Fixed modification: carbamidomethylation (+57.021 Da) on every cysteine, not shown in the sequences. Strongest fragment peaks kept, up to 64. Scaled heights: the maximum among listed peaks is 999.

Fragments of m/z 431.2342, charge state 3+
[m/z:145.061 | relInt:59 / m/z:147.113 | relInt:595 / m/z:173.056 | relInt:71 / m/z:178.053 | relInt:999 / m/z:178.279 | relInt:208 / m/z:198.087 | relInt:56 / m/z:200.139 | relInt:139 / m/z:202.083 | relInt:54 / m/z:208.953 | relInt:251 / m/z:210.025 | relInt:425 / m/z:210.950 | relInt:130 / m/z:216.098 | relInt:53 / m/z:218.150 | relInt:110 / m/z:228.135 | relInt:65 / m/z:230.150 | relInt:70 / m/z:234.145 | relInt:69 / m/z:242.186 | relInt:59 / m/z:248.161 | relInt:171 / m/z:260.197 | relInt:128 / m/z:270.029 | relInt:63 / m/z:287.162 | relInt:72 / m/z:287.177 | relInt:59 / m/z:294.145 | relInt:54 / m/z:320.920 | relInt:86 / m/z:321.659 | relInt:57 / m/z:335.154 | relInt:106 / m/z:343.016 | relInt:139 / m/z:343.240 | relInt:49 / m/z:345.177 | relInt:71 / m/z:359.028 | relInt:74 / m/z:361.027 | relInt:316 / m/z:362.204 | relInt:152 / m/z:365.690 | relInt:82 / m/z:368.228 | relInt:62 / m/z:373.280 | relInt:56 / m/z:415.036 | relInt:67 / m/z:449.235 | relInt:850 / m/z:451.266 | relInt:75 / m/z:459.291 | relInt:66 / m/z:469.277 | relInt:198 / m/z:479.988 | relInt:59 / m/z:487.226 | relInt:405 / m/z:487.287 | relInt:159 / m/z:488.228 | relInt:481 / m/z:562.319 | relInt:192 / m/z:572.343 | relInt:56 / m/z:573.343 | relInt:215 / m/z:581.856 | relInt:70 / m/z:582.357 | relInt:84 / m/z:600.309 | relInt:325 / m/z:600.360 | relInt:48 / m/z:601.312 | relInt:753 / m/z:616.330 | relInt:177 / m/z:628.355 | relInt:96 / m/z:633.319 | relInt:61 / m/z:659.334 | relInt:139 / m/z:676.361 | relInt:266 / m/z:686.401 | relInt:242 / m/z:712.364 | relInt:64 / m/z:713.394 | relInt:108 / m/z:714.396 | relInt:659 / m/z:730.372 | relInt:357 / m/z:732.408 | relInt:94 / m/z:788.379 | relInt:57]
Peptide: KIGSTENISNTK
Estimated confidence: 99%
Modified residues: none; Theoretical neutral mass: 1290.6779 Da; Explained intensity: 33%; Organism: Homo sapiens; Observed mass: 1290.681 Da
Identified fragments: {"147.113": "y1", "248.161": "y2", "362.204": "y3", "449.235": "y4", "562.319": "y5", "676.361": "y6", "242.186": "b2", "487.287": "b5", "616.330": "b6", "730.372": "b7", "365.690": "b7²⁺", "230.150": "y2-H2O", "345.177": "y3-NH3", "659.334": "y6-NH3", "788.379": "y7-NH3", "368.228": "b4-H2O", "469.277": "b5-H2O", "712.364": "b7-H2O", "459.291": "a5"}
Likely interfering peptide: SRQDLLK, 2+, precursor 430.25. Ions: y2 260.197, y3 373.280, b4 487.226, b5 600.309, b6 713.394

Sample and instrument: Species listed for the study: Homo sapiens and Mus musculus. Sample conditions: genotype: JMJD5 catalytically dead mutant. Digestion protease: trypsin. Instrument: Orbitrap Fusion Lumos; fragmentation: HCD.